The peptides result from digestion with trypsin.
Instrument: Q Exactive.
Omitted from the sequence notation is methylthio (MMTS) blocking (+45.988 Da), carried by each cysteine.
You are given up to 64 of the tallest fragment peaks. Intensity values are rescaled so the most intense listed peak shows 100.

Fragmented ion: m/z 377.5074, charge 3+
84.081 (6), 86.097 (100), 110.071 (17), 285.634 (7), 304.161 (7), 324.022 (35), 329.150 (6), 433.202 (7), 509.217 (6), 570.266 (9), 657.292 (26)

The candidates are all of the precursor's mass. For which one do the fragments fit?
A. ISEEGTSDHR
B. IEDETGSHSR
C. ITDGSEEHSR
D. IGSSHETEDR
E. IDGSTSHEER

(E)
Matching b and y ions: 1 for A, 1 for B, 3 for C, 1 for D and 7 for E.

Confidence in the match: 0.99
Fragment assignments:
ion	m/z
imm L/I	86.097
y5	657.292
imm H	110.071
y4	570.266
y2	304.161
y4 2+	285.634
y3	433.202
y5 2+	329.150
y9 2+	509.217